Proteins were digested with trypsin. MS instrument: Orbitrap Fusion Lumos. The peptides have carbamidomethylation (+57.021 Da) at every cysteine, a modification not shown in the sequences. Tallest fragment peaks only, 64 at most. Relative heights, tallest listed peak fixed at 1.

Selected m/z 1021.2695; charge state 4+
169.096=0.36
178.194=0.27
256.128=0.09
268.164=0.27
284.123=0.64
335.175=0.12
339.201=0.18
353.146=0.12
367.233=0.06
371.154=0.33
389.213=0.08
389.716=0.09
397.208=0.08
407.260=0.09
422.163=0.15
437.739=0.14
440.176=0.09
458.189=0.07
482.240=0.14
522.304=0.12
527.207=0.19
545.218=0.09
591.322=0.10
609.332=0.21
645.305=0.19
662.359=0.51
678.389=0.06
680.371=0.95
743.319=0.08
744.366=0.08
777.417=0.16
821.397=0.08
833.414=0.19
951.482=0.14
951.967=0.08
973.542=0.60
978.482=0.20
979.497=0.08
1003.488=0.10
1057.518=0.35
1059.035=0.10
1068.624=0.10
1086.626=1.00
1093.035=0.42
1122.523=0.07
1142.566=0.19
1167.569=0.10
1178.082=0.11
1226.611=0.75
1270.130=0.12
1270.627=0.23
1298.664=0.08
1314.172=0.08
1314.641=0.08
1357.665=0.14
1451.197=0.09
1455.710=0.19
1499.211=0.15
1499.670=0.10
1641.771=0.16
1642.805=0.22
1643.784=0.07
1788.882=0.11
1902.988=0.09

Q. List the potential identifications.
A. AVTLHSAPPVLPADSSSPAVAPDLFWGTYRPHVYFGMK [0.99]

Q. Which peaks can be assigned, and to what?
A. y3 +GMK (335.175); y4 +F (482.240); y5 +Y (645.305); y6 +V (744.366); y8 +PH (978.482); y12 (1455.710); y13 +W (1641.771); y13^2+ (821.397); y14 +F (1788.882); y15^2+ +L (951.482); y17^2+ +PD (1057.518); y18^2+ +A (1093.035); y19^2+ +V (1142.566); y20^2+ +A (1178.082); y21^2+ +P (1226.611); y22^2+ +S (1270.130); b5 (522.304); b6 +S (609.332); b7 +A (680.371); b8 +P (777.417); b8^2+ (389.213); b9^2+ +P (437.739); b10 +V (973.542); b11 +L (1086.626); b26^2+ (1314.172); b4-18 (367.233); b6-18 (591.322); b7-18 (662.359); b11-18 (1068.624); AP internal (169.096); SAP internal (256.128); PAV internal (268.164); PAD internal (284.123); PAVA internal (339.201); PADS internal (371.154); LPAD internal (397.208); PPVL internal (407.260); PADSS internal (458.189); PADSSS internal (545.218); y22^2+ isotope (1270.627)

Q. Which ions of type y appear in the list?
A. y3, y4, y5, y6, y8, y12, y13, y14, y15, y17, y18, y19, y20, y21 and y22.

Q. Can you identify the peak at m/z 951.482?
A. m/z 951.482 corresponds to y15^2+, i.e. the last 15 residues (LFWGTYRPHVYFGMK), charge 2+.

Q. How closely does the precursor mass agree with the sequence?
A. Using the theoretical m/z of 1021.2713, one obtains an error of -1.7 ppm.